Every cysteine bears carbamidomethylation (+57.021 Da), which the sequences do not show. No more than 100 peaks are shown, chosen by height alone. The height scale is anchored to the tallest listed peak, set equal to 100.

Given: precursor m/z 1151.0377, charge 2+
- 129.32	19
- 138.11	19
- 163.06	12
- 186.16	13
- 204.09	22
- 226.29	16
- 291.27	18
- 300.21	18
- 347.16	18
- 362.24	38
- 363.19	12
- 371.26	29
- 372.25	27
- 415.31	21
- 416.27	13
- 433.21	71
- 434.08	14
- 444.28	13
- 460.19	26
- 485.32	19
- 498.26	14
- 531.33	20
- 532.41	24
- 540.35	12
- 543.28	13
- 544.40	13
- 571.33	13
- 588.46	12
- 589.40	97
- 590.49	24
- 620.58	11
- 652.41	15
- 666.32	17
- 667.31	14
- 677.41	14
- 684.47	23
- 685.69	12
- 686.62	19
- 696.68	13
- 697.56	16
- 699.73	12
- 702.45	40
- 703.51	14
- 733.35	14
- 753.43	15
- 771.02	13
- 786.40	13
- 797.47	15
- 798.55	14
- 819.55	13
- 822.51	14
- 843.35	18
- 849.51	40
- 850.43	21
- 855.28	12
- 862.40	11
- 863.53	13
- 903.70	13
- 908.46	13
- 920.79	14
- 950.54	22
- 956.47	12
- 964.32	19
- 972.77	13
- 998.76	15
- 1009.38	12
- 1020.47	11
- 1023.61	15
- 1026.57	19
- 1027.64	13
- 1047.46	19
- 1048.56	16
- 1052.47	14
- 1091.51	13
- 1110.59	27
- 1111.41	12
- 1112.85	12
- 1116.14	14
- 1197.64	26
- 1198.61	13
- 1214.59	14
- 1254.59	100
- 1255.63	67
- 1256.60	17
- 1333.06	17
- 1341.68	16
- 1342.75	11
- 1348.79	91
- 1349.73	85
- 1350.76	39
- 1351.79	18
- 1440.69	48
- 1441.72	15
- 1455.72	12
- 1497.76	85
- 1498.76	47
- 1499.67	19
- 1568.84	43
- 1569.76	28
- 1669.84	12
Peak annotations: 291.27 y3 +GSK, 362.24 y4 +A, 433.21 y5 +A, 532.41 y6 +V, 589.40 y7 +G, 702.45 y8 +I, 849.51 y9 +F, 950.54 y10 +T, 1110.59 y11 +C, 1197.64 y12 +S, 1254.59 y13 +G, 1440.69 y14 +W, 1497.76 y15 +G, 1568.84 y16 +A, 1669.84 y17 +T, 1023.61 y20 2+ +DCT, 371.26 b4, 531.33 b5 +C, 733.35 b7 +TT, 1047.46 b10 +AGW, 415.31 y5-H2O, 571.33 y7-H2O, 684.47 y8-H2O, 786.40 b8-H2O, 843.35 b9-H2O, 363.19 y4 M+1, 434.08 y5 M+1, 590.49 y7 M+1, 703.51 y8 M+1, 850.43 y9 M+1, 1048.56 b10 M+1, 1111.41 y11 M+1, 1198.61 y12 M+1, 1255.63 y13 M+1, 1441.72 y14 M+1, 1498.76 y15 M+1, 1569.76 y16 M+1
Top candidate: AALDCTTAGWGSCTFIGVAAGSK (99%)
Mods: only the fixed ones | Chemical formula: C98H153N27O33S2 | Monoisotopic mass: 2300.0566 Da | Precursor mass error: +1.9 ppm | Share of listed intensity explained: 51% | From protein: All-trans-retinol dehydrogenase [NAD(+)] ADH4 (ADH4, P08319) | Location: 283-305 | Protein's organism: Homo sapiens | Neutral mass: 2300.061 Da

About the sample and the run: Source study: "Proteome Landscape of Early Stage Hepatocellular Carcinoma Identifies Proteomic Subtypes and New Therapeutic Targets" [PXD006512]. The sample comes from Homo sapiens. Proteins were digested with trypsin. Setup: Orbitrap Fusion, HCD. Fragments were measured at unit resolution, so match them within 0.5 m/z.